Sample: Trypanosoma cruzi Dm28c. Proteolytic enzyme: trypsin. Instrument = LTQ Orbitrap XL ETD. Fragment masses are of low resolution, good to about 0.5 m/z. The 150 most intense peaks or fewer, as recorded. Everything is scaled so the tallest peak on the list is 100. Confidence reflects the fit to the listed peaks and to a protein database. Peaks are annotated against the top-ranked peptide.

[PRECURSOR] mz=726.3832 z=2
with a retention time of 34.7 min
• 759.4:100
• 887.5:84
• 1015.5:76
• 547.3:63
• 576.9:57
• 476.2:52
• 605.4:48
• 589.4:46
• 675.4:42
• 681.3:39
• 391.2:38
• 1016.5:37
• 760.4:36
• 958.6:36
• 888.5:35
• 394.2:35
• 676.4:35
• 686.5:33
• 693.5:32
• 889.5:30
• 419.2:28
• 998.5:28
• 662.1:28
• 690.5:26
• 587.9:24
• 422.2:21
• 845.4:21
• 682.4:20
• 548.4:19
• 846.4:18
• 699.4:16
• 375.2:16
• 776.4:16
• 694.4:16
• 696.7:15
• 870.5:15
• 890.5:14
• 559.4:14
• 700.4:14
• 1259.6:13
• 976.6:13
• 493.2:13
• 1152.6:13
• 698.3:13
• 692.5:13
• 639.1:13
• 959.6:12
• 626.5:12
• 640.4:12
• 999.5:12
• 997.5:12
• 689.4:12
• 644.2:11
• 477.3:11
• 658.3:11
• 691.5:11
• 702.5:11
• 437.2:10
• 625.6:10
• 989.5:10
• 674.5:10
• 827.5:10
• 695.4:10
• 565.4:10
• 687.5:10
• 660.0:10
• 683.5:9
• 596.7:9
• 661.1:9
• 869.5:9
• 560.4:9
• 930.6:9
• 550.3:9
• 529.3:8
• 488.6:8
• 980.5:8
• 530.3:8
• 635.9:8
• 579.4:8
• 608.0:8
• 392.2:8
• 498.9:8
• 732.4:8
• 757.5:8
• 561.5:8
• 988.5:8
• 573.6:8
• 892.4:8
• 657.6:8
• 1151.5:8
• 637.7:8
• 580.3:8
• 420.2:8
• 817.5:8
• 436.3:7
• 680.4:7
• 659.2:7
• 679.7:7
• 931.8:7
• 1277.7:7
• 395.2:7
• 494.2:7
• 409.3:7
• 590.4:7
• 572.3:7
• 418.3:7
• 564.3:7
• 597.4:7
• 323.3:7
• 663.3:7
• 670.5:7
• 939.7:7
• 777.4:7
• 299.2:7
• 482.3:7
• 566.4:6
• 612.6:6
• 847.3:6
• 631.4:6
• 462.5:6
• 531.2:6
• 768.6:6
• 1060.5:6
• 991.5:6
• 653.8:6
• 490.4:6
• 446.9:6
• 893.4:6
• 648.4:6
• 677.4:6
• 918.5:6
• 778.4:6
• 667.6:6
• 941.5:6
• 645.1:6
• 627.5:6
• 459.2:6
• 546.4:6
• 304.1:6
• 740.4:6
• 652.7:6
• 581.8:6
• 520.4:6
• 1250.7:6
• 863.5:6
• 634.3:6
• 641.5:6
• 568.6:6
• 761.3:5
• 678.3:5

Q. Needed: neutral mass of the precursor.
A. It comes to 1450.752 Da, via (m/z − 1.00728) × 2.

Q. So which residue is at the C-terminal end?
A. Arginine, i.e. R.

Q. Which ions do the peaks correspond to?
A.
304.1: y2
375.2: y3
476.2: y4
589.4: y5
702.5: y6
759.4: y7
887.5: y8
1015.5: y9
1152.6: y10
576.9: y10^2
605.4: y11^2
437.2: b4
693.5: b6
863.5: b8
976.6: b9
1277.7: b12
459.2: y4-NH3
572.3: y5-NH3
869.5: y8-H2O
997.5: y9-H2O
998.5: y9-NH3
419.2: b4-H2O
547.3: b5-H2O
732.4: b7-H2O
845.4: b8-H2O
1060.5: b10-NH3
1259.6: b12-H2O
409.3: a4
477.3: y4 13C
548.4: b5-H2O 13C
590.4: y5 13C
694.4: b6 13C
760.4: y7 13C
888.5: y8 13C
999.5: y9-NH3 13C
1016.5: y9 13C

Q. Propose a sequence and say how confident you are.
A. ELGHQQGLITAER (high)

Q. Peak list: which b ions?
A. b4, b6, b8, b9 and b12.

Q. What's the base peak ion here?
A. The m/z 759.4 peak is y7, meaning the last 7 residues (GLITAER), charge 1+.

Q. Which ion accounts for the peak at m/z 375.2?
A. The ion y3 accounts for m/z 375.2: the last 3 residues (AER), charge 1+.

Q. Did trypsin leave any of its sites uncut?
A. Zero missed sites.